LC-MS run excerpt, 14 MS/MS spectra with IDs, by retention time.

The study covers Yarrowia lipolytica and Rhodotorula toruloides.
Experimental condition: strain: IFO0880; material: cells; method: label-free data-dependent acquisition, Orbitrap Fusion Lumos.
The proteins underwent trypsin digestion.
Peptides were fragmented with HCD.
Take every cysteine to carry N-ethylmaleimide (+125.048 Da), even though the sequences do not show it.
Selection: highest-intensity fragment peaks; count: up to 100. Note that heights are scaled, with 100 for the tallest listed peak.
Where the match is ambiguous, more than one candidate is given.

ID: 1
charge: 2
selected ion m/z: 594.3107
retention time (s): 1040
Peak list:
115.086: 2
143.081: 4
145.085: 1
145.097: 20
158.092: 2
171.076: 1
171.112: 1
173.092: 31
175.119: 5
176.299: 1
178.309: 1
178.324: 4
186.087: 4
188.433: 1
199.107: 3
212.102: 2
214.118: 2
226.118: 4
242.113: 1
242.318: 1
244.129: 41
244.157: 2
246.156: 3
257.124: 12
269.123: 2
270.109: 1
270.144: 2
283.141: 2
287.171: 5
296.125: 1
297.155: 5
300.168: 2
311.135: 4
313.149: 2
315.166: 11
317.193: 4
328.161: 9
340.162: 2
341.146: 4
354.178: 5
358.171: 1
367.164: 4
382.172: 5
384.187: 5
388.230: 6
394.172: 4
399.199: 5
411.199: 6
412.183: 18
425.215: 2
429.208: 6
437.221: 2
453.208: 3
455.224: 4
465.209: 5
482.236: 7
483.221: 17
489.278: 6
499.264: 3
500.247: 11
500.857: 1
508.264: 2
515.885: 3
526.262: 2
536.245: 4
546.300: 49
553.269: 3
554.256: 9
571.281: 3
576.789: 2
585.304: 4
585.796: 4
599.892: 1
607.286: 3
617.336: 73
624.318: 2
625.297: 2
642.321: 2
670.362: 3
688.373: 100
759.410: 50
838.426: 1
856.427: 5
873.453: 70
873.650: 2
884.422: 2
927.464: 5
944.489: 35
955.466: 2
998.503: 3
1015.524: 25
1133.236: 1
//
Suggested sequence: TAAANAAAGTAAAR, very high
Formula: C47H82N18O18 | Bonds covered: 12 of 13 | Measured neutral mass: 1186.607 Da
Peak identities: y1 at 175.119, y2 at 246.156, y3 at 317.193, y4 at 388.230, y5 at 489.278, y6 at 546.300, y7 at 617.336, y8 at 688.373, y9 at 759.410, y10 at 873.453, y11 at 944.489, y12 at 1015.524, y12^2 at 508.264, b2 at 173.092, b3 at 244.129, b4 at 315.166, b5 at 429.208, b6 at 500.247, b7 at 571.281, b8 at 642.321, y1-17 at 158.092, y3-17 at 300.168, y8-18 at 670.362, y10-17 at 856.427, y11-17 at 927.464, y12-17 at 998.503, y12-18^2 at 499.264, b3-18 at 226.118, b4-18 at 297.155, b5-18 at 411.199, b5-17 at 412.183, b6-18 at 482.236, b6-17 at 483.221, b7-18 at 553.269, b7-17 at 554.256, b8-17 at 625.297, a2 at 145.097, a4 at 287.171, precursor-18^2 at 585.304, precursor-17^2 at 585.796, internal-AA-28 at 115.086, internal-AA at 143.081, internal-AN at 186.087, internal-AAA at 214.118, internal-AAN at 257.124, internal-AAAN at 328.161

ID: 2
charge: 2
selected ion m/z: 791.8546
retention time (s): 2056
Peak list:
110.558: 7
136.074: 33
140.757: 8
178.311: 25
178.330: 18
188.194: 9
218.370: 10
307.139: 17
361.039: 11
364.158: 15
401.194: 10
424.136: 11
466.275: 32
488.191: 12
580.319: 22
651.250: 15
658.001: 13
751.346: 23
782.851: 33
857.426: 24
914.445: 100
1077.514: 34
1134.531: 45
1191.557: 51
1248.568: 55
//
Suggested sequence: GGGYGGGYGGGYGGPPPR, high
Formula: C70H95N21O22 | Bonds covered: 8 of 17 | Protein's organism: Rhodotorula toruloides | Measured neutral mass: 1581.695 Da
Peak identities: y4 at 466.275, y6 at 580.319, y9 at 857.426, y10 at 914.445, y11 at 1077.514, y12 at 1134.531, y13 at 1191.557, y14 at 1248.568, b7-18 at 488.191, b8-18 at 651.250, precursor-18^2 at 782.851, Y immonium at 136.074

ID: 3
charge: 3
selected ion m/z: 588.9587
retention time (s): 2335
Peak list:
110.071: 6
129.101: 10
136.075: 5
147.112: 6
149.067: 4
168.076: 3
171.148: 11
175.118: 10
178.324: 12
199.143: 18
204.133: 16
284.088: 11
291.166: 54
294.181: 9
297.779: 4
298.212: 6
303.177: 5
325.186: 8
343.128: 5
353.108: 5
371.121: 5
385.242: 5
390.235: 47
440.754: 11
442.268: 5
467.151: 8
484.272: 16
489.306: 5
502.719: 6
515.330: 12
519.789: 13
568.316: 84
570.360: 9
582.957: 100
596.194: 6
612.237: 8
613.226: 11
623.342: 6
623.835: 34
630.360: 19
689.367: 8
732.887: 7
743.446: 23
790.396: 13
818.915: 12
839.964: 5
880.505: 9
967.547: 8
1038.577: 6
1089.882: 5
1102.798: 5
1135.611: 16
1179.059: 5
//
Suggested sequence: QGDSNQPASHLDLVQR, very high
Formula: C72H117N25O27 | Bonds covered: 13 of 15 | Measured neutral mass: 1763.854 Da
Peak identities: y1 at 175.118, y2 at 303.177, y4 at 515.330, y5 at 630.360, y6 at 743.446, y7 at 880.505, y7^2 at 440.754, y8 at 967.547, y8^2 at 484.272, y9 at 1038.577, y9^2 at 519.789, y10 at 1135.611, y10^2 at 568.316, y12^2 at 689.367, y13^2 at 732.887, y14^2 at 790.396, y15^2 at 818.915, y11-18^2 at 623.342, y11-17^2 at 623.835, b2-18 at 168.076, b3-17 at 284.088, b4-17 at 371.121, b6-18 at 612.237, b6-17 at 613.226, b10-18^2 at 502.719, precursor-18^3 at 582.957, H immonium at 110.071

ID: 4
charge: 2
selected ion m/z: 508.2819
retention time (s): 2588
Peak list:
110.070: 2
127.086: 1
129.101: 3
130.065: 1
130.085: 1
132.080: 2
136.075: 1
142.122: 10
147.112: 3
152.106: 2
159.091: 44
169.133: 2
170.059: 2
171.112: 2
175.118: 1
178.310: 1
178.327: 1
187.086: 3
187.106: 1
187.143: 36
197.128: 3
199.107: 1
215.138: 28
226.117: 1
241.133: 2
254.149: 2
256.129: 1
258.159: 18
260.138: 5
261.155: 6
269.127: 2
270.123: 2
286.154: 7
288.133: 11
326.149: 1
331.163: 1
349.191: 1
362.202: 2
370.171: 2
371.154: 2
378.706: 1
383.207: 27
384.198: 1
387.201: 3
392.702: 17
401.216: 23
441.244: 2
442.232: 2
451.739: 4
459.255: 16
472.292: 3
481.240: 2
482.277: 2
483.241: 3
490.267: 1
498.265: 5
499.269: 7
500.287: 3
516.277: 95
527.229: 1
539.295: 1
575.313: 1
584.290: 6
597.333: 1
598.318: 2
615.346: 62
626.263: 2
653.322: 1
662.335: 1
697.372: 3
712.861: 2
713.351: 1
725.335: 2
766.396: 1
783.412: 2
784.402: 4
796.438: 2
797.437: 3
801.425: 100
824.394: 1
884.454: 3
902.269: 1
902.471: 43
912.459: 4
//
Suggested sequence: ITWVGPTNK, very high
Formula: C47H74N12O13 | Bonds covered: 8 of 8 | Measured neutral mass: 1014.549 Da
Peak identities: y1 at 147.112, y2 at 261.155, y3 at 362.202, y4 at 459.255, y5 at 516.277, y6 at 615.346, y7 at 801.425, y8 at 902.471, y8^2 at 451.739, b2 at 215.138, b3 at 401.216, b4 at 500.287, y1-18 at 129.101, y1-17 at 130.085, y4-18 at 441.244, y4-17 at 442.232, y5-18 at 498.265, y6-18 at 597.333, y6-17 at 598.318, y7-18 at 783.412, y7-17 at 784.402, y7-17^2 at 392.702, y8-18 at 884.454, b2-18 at 197.128, b3-18 at 383.207, b4-18 at 482.277, b5-18 at 539.295, a2 at 187.143, a4 at 472.292, internal-PT-28 at 171.112, internal-PT at 199.107, internal-VGP at 254.149, internal-GPT at 256.129, internal-WV-28 at 258.159, internal-TW-28 at 260.138, internal-TW-18 at 270.123, internal-WV at 286.154, internal-TW at 288.133, internal-GPTN at 370.171, internal-TWV at 387.201, W immonium at 159.091

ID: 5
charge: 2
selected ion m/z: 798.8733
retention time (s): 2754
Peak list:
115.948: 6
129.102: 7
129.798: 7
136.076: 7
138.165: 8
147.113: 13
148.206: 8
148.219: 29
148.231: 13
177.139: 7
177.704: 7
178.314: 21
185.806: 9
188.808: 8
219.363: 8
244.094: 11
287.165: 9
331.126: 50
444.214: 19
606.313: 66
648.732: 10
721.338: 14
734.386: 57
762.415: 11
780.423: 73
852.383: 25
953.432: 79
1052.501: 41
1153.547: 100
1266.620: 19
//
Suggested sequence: SDQITVTMDPTSSSK, very high
Formula: C64H109N17O28S | Bonds covered: 8 of 14 | Measured neutral mass: 1595.732 Da
Peak identities: y1 at 147.113, y6 at 606.313, y7 at 721.338, y8 at 852.383, y9 at 953.432, y10 at 1052.501, y11 at 1153.547, y12 at 1266.620, b3 at 331.126, b4 at 444.214, y1-18 at 129.102, internal-DQ at 244.094

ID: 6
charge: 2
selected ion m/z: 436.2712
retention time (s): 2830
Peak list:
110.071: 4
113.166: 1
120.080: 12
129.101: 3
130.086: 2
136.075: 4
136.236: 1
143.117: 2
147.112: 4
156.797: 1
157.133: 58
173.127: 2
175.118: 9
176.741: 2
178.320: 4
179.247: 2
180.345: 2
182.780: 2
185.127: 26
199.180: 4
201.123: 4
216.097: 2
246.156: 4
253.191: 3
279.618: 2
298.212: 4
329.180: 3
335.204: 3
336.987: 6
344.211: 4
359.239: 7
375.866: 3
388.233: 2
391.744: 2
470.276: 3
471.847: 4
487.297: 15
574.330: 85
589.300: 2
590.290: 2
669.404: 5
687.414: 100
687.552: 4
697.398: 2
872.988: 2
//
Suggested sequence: ALLSQIAR, very high
Formula: C38H70N12O11 | Bonds covered: 6 of 7 | Measured neutral mass: 870.528 Da
Peak identities: y1 at 175.118, y2 at 246.156, y3 at 359.239, y4 at 487.297, y5 at 574.330, y6 at 687.414, y6^2 at 344.211, b2 at 185.127, b3 at 298.212, y4-17 at 470.276, y6-18 at 669.404, y6-18^2 at 335.204, y7-18^2 at 391.744, a2 at 157.133, internal-LS-28 at 173.127, internal-LS at 201.123, internal-SQ at 216.097, internal-LSQ at 329.180

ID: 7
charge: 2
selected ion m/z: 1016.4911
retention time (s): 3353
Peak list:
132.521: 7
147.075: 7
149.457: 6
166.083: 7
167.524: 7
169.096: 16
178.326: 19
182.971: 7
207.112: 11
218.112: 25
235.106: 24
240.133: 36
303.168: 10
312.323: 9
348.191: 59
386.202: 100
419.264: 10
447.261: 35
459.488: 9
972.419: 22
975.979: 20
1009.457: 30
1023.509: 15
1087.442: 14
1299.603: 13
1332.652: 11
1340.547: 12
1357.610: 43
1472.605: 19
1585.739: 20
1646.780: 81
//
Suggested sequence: AYIVIDPNHPPDEGQPAAQ, very high
Formula: C90H134N24O30 | Bonds covered: 9 of 18 | Measured neutral mass: 2030.968 Da
Peak identities: y1 at 147.075, y2 at 218.112, y4 at 386.202, y10 at 1009.457, y13 at 1357.610, y15 at 1585.739, b2 at 235.106, b3 at 348.191, b4 at 447.261, b9 at 1023.509, b12 at 1332.652, b15 at 1646.780, a2 at 207.112, a4 at 419.264, internal-PA at 169.096, internal-PAA at 240.133

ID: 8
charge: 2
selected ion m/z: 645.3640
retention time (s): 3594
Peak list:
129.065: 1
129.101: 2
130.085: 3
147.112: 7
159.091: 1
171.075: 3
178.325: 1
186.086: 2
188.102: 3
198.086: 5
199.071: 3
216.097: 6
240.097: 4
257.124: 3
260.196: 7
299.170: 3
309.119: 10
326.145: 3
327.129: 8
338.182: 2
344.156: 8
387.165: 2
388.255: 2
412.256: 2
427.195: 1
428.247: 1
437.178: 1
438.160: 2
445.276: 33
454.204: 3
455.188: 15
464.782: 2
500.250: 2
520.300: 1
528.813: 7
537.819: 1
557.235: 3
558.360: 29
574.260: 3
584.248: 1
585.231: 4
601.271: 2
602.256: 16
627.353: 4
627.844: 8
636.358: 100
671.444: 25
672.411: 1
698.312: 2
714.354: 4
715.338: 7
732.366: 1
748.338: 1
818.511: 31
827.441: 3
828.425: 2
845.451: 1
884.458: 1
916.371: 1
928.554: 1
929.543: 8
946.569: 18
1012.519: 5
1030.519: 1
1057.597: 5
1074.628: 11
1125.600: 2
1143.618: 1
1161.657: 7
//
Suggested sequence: QSQQFLLGQIK, very high
Formula: C58H96N16O17 | Bonds covered: 10 of 10 | Measured neutral mass: 1288.713 Da
Peak identities: y1 at 147.112, y2 at 260.196, y3 at 388.255, y4 at 445.276, y5 at 558.360, y6 at 671.444, y7 at 818.511, y8 at 946.569, y9 at 1074.628, y9^2 at 537.819, y10 at 1161.657, b2 at 216.097, b3 at 344.156, b6 at 732.366, b7 at 845.451, b10 at 1143.618, y1-18 at 129.101, y1-17 at 130.085, y4-17 at 428.247, y8-17 at 929.543, y9-17 at 1057.597, b2-18 at 198.086, b2-17 at 199.071, b3-18 at 326.145, b3-17 at 327.129, b4-18 at 454.204, b4-17 at 455.188, b5-18 at 601.271, b5-17 at 602.256, b6-18 at 714.354, b6-17 at 715.338, b7-18 at 827.441, b7-17 at 828.425, b8-18 at 884.458, b9-18 at 1012.519, b10-18 at 1125.600, a2 at 188.102, precursor-18^2 at 636.358, internal-GQ at 186.086, internal-QQ at 257.124, internal-LGQ at 299.170, internal-LLGQ at 412.256

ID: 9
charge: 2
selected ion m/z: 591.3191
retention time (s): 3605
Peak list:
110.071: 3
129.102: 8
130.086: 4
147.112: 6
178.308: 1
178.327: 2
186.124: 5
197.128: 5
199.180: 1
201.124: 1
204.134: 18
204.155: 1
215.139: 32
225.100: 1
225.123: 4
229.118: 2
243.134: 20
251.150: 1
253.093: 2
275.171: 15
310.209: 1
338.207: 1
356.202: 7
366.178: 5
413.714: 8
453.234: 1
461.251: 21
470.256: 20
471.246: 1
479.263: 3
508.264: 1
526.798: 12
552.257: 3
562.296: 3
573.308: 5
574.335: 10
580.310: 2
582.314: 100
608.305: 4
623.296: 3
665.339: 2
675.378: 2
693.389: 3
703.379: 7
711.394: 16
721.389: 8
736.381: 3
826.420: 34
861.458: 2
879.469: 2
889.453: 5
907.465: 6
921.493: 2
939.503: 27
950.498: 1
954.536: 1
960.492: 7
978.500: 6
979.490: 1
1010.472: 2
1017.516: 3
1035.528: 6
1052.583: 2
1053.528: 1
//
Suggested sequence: ELIDHLWAGK, very high
Formula: C55H84N14O15 | Bonds covered: 9 of 9 | Measured neutral mass: 1180.624 Da
Peak identities: y1 at 147.112, y2 at 204.134, y3 at 275.171, y4 at 461.251, y5 at 574.335, y6 at 711.394, y6^2 at 356.202, y7 at 826.420, y7^2 at 413.714, y8 at 939.503, y8^2 at 470.256, y9 at 1052.583, y9^2 at 526.798, b2 at 243.134, b4 at 471.246, b5 at 608.305, b6 at 721.389, b7 at 907.465, b8 at 978.500, b9 at 1035.528, y1-18 at 129.102, y1-17 at 130.086, y2-18 at 186.124, y8-18 at 921.493, b2-18 at 225.123, b3-18 at 338.207, b4-18 at 453.234, b6-18 at 703.379, b7-18 at 889.453, b8-18 at 960.492, b9-18 at 1017.516, a2 at 215.139, a5 at 580.310, a6 at 693.389, a7 at 879.469, precursor-18^2 at 582.314, internal-ID-28 at 201.124, internal-DH-28 at 225.100, internal-ID at 229.118, internal-HL at 251.150, internal-DH at 253.093, internal-IDH at 366.178, internal-LIDH at 479.263, internal-HLWA at 508.264, internal-DHLW at 552.257, H immonium at 110.071

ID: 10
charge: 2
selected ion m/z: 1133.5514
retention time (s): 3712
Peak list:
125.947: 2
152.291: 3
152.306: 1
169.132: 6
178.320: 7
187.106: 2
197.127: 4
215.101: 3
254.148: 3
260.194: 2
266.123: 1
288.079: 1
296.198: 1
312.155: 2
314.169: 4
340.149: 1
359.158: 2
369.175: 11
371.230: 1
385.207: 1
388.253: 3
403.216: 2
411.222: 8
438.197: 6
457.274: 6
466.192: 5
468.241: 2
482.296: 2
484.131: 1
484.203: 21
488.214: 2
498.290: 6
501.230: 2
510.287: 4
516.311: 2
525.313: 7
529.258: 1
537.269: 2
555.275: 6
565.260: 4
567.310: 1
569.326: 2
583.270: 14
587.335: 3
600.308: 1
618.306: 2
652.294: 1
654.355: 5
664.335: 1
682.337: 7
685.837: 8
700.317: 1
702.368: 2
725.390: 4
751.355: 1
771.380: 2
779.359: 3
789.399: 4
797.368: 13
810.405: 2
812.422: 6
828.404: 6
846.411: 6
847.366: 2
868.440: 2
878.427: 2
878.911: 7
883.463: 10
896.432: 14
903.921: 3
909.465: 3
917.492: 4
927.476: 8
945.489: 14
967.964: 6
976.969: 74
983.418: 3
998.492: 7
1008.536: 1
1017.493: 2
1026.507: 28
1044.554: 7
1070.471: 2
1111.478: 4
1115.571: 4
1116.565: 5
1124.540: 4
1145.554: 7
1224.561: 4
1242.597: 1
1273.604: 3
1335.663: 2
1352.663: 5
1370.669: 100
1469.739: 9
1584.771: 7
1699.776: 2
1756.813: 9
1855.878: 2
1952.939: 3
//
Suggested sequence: VDVPVGDDVPQFDASAEHQLK, very high
Formula: C99H152N26O35 | Bonds covered: 18 of 20 | Measured neutral mass: 2265.088 Da
Peak identities: y2 at 260.194, y3 at 388.253, y4 at 525.313, y5 at 654.355, y6 at 725.390, y7 at 812.422, y8 at 883.463, y9 at 998.492, y10 at 1145.554, y11 at 1273.604, y12 at 1370.669, y12^2 at 685.837, y13 at 1469.739, y14 at 1584.771, y15 at 1699.776, y16 at 1756.813, y16^2 at 878.911, y17 at 1855.878, y18 at 1952.939, y18^2 at 976.969, y19^2 at 1026.507, b2 at 215.101, b3 at 314.169, b4 at 411.222, b5 at 510.287, b6 at 567.310, b7 at 682.337, b8 at 797.368, b9 at 896.432, y3-17 at 371.230, y12-18 at 1352.663, y18-18^2 at 967.964, y19-18^2 at 1017.493, b7-18 at 664.335, b8-18 at 779.359, b9-18 at 878.427, a2 at 187.106, a5 at 482.296, a9 at 868.440, precursor-18^2 at 1124.540, internal-VP-28 at 169.132, internal-VP at 197.127, internal-PVG at 254.148, internal-HQ at 266.123, internal-GDD at 288.079, internal-VPV at 296.198, internal-DVP at 312.155, internal-ASAE at 359.158, internal-PVGD at 369.175, internal-PVGDD at 484.203, internal-PQFD at 488.214, internal-PVGDDV at 583.270

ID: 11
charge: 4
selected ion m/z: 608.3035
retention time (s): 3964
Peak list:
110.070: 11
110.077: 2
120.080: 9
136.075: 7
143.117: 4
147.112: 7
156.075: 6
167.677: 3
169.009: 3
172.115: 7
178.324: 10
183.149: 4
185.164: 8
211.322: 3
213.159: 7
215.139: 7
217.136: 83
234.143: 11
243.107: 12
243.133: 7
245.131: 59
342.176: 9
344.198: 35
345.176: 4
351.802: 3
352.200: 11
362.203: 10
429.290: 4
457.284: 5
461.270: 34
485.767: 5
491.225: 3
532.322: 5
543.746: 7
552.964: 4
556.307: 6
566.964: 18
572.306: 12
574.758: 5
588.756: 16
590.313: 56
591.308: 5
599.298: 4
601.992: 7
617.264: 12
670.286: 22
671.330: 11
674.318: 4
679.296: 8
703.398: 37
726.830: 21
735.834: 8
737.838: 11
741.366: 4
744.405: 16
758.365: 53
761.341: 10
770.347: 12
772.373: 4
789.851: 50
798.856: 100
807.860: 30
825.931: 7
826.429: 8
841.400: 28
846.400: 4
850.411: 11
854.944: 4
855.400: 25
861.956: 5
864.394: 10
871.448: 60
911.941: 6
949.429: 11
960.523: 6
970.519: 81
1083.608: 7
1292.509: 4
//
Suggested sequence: EGFTEINHEHYLSGILEVQSK, high
Formula: C108H164N28O36 | Bonds covered: 9 of 20 | Measured neutral mass: 2429.185 Da
Peak identities: y1 at 147.112, y2 at 234.143, y3 at 362.203, y4 at 461.270, y5 at 590.313, y6 at 703.398, y6^2 at 352.200, y9 at 960.523, b11^2 at 679.296, b12^2 at 735.834, b14^2 at 807.860, b15^2 at 864.394, y3-18 at 344.198, y3-17 at 345.176, y5-18 at 572.306, b10-18^2 at 588.756, b11-18^2 at 670.286, b12-18^2 at 726.830, b13-18^2 at 770.347, b14-18^2 at 798.856, b15-18^2 at 855.400, b16-18^2 at 911.941, internal-EI-28 at 215.139, internal-EI at 243.133, H immonium at 110.070, F immonium at 120.080, Y immonium at 136.075

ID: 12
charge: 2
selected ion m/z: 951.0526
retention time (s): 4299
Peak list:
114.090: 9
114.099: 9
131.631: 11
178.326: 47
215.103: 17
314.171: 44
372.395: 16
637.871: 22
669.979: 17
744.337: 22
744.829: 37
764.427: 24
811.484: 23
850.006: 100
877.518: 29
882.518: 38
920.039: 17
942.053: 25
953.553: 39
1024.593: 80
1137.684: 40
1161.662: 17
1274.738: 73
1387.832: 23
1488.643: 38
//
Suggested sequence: TTPTLLHLAAAAGQPALVR, very high
Formula: C85H145N25O24 | Bonds covered: 9 of 18 | Protein's organism: Rhodotorula toruloides | Measured neutral mass: 1900.091 Da
Peak identities: y8 at 811.484, y9 at 882.518, y10 at 953.553, y11 at 1024.593, y12 at 1137.684, y13 at 1274.738, y13^2 at 637.871, y14 at 1387.832, y17^2 at 850.006, b7 at 764.427, b8 at 877.518, b12 at 1161.662, precursor-18^2 at 942.053

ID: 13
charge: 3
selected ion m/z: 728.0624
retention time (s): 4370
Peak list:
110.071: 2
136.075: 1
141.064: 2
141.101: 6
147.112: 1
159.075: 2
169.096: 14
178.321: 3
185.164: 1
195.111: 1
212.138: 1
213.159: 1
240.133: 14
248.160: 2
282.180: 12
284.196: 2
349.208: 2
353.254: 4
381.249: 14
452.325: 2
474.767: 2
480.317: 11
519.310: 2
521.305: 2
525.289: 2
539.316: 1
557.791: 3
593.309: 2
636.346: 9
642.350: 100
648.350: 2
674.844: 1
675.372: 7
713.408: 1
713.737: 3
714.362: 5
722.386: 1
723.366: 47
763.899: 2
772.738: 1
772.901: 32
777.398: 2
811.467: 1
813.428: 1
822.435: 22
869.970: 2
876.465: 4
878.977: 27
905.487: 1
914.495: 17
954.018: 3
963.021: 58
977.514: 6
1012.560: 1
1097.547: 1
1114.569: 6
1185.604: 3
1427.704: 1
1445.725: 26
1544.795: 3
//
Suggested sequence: GTVPALVVPYAHTVEEGITTK, very high
Formula: C99H160N24O31 | Bonds covered: 18 of 20 | Measured neutral mass: 2181.165 Da
Peak identities: y1 at 147.112, y2 at 248.160, y3 at 349.208, y5 at 519.310, y6 at 648.350, y7 at 777.398, y8 at 876.465, y9 at 977.514, y10 at 1114.569, y10^2 at 557.791, y11 at 1185.604, y11^2 at 593.309, y12^2 at 674.844, y13 at 1445.725, y13^2 at 723.366, y14 at 1544.795, y14^2 at 772.901, y15^2 at 822.435, y16^2 at 878.977, y17^2 at 914.495, y18^2 at 963.021, y18^3 at 642.350, y19^2 at 1012.560, y19^3 at 675.372, b2 at 159.075, b6 at 539.316, y10-17 at 1097.547, y13-18 at 1427.704, y13-18^2 at 714.362, y14-18^2 at 763.899, y15-18^2 at 813.428, y16-18^2 at 869.970, y17-18^2 at 905.487, y18-18^2 at 954.018, b2-18 at 141.064, b3-18 at 240.133, b6-18 at 521.305, precursor-17^3 at 722.386, internal-PA-28 at 141.101, internal-PA at 169.096, internal-LV-28 at 185.164, internal-LV at 213.159, internal-PAL at 282.180, internal-ALV at 284.196, internal-VPAL at 381.249, internal-PALVV at 480.317, H immonium at 110.071, Y immonium at 136.075

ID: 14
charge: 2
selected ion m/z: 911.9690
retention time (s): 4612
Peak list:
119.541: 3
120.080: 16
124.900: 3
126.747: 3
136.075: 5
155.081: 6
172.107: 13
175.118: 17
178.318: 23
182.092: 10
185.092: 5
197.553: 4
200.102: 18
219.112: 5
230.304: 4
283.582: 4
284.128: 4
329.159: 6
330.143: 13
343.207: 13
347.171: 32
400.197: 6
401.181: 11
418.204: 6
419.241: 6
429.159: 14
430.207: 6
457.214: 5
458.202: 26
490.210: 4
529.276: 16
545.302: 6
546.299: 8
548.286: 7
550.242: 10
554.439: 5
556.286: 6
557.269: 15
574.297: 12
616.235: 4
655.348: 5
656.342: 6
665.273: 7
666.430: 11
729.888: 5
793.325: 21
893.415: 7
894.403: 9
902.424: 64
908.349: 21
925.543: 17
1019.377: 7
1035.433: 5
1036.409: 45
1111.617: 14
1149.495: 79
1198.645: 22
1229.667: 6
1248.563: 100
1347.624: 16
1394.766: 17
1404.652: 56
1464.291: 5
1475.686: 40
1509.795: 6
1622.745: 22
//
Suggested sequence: SPEDPVSWSATPLLPAR, high
Formula: C82H127N21O26 | Bonds covered: 9 of 16 | Protein's organism: Rhodotorula toruloides | Measured neutral mass: 1821.923 Da
Peak identities: y1 at 175.118, y3 at 343.207, y6 at 666.430, y9 at 925.543, y10 at 1111.617, y11 at 1198.645, y13 at 1394.766, y14 at 1509.795, b2 at 185.092, b4 at 429.159